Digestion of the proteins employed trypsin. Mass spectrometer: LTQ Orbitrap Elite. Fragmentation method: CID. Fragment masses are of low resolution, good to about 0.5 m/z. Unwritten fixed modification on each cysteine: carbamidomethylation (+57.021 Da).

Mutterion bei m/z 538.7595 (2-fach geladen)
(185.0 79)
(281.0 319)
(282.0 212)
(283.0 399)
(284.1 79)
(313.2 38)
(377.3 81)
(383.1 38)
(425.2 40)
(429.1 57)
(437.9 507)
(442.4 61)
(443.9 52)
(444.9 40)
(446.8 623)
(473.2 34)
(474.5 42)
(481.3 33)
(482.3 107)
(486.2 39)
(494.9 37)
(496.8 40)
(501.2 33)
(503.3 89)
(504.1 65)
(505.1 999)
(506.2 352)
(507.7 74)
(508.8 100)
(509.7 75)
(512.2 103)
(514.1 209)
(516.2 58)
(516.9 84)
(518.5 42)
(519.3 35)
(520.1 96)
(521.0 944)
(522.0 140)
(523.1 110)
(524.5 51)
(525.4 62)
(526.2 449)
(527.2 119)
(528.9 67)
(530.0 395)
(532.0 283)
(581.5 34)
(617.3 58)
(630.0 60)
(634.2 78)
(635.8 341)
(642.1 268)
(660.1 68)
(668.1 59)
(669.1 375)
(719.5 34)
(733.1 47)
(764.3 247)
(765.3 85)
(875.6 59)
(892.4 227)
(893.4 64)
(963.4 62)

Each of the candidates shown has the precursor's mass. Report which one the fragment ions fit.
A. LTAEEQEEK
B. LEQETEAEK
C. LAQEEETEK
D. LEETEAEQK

The answer is C.

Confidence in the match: 99%
Peaks accounted for:
y3	377.3
y4	506.2
y6	764.3
y7	892.4
y7 2+	446.8
y8	963.4
y8 2+	482.3
b2	185.0
b3	313.2
b4	442.4
y5-H2O	617.3
b4-NH3	425.2
precursor-H2O 2+	530.0
y6 13C	765.3
y7 13C	893.4